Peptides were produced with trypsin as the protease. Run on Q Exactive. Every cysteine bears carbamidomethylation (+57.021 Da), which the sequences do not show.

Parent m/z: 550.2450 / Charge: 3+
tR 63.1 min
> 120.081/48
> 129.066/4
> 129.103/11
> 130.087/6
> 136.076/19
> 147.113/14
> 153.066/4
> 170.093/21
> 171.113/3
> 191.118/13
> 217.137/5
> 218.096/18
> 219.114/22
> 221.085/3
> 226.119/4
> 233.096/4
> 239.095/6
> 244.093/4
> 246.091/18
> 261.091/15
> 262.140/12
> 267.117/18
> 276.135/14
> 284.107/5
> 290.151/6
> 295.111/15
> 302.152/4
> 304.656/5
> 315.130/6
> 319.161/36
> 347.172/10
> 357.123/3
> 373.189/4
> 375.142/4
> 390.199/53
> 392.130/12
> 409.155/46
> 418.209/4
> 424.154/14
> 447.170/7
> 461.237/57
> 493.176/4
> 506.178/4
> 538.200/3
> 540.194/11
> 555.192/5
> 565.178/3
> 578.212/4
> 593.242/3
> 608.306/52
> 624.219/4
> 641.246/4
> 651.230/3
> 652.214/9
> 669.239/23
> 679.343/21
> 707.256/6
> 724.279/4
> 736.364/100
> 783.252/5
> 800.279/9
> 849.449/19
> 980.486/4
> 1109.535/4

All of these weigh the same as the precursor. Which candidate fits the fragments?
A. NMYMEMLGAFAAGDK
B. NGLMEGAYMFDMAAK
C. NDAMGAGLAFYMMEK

It is A, NMYMEMLGAFAAGDK. Matching the b and y ions to the spectrum gives 17 for A, 1 for B and 1 for C.

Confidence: very strong, 99%
Assigned peaks: y1 147.113, y2 262.140, y3 319.161, y4 390.199, y5 461.237, y6 608.306, y6++ 304.656, y7 679.343, y8 736.364, y9 849.449, y10 980.486, y11 1109.535, b2 246.091, b3 409.155, b4 540.194, b5 669.239, b6 800.279, y1-H2O 129.103, y1-NH3 130.087, b3-NH3 392.130, b5-H2O 651.230, b5-NH3 652.214, b6-NH3 783.252, a2 218.096, a5 641.246, int GA 129.066, int LG 171.113, int AF-CO 191.118, int AF 219.114, int ME-CO 233.096, int AGD 244.093, int ME 261.091, int MY-CO 267.117, int GAF 276.135, int AFA 290.151, int MY 295.111, int MLG 302.152, int AAGD 315.130, int GAFA 347.172, int MLGA 373.189, int YME 424.154, int MYME 555.192, F immonium 120.081, Y immonium 136.076